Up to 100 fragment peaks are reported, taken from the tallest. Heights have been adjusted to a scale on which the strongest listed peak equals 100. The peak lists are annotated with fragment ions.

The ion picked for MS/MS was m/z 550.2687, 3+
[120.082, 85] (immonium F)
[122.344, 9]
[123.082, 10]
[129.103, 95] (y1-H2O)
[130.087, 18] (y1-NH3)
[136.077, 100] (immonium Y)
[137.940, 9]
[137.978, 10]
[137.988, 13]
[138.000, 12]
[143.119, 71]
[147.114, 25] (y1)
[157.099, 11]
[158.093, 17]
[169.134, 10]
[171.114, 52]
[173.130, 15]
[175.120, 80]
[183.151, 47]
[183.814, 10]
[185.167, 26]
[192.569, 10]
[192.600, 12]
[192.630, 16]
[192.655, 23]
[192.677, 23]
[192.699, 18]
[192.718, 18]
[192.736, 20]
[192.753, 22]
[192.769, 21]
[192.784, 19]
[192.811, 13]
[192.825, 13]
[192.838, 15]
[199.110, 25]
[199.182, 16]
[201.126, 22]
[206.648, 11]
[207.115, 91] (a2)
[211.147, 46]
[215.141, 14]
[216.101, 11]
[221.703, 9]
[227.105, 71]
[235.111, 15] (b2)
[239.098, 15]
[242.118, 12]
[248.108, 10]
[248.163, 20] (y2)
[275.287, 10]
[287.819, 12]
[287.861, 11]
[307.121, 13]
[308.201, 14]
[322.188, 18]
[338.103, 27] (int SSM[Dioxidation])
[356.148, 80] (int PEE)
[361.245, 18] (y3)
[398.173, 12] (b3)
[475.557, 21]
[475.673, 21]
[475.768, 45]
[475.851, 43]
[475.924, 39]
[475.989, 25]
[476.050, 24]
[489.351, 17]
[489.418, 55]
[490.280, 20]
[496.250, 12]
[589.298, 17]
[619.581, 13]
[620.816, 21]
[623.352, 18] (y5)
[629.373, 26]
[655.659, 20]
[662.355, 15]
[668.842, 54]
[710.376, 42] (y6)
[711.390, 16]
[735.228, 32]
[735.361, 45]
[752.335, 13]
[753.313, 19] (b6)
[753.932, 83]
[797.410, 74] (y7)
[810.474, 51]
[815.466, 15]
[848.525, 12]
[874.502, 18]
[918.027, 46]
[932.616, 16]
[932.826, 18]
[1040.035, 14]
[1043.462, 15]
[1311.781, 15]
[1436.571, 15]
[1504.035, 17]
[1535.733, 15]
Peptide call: SFYPEEVSSM[Dioxidation]VLTK, more likely than not

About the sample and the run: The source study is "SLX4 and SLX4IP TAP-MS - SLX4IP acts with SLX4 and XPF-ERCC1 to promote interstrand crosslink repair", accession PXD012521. The sample originates from Homo sapiens. Conditions of this sample: strain: HEK293T; material: cells; treatment: untreated; extract: tandem affinity purification (streptavidin and S-protein beads). Proteins were cut into peptides with trypsin. Instrument: Q Exactive (fragmentation by HCD).